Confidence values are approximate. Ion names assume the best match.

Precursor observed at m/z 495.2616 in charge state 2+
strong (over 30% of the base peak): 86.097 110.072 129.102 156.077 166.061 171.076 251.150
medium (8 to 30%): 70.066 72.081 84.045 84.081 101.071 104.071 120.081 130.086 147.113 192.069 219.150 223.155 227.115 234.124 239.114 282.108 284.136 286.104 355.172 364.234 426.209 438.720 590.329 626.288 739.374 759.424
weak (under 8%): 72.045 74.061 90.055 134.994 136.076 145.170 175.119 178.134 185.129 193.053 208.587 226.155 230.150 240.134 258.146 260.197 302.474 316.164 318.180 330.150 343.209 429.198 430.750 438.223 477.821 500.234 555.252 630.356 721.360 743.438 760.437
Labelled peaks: [(251.150, "b2"), (156.077, "y1"), (86.097, "immonium L/I"), (110.072, "immonium H"), (364.234, "b3"), (223.155, "a2"), (739.374, "y8"), (626.288, "y7"), (438.720, "y9²⁺"), (284.136, "y3"), (227.115, "y2"), (426.209, "y5"), (84.045, "immonium E-H2O"), (355.172, "y4"), (555.252, "y6"), (721.360, "y8-H2O"), (185.129, "int(LA)"), (318.180, "b6²⁺")]
First choice: LHLAEAAGAH
Est. probability: 99%
Elemental formula: C43H68N14O13 | Calculated monoisotopic mass: 988.5090 Da | Precursor mass error: -0.4 ppm | Intensity explained: 46% | Cleavages seen: 9 of 9 | Protein: Phosphomethylpyrimidine synthase (DFE_2326, A0A2Z6B0M6) | Location: 82-91 | Species: Desulfovibrio ferrophilus | Specificity: one end was not made by the enzyme | Order taken from the database: none

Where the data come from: Origin (species): Desulfovibrio ferrophilus. Sample conditions: strain: IS5; material: whole cells. For digestion, trypsin was used. Instrument = Q Exactive HF.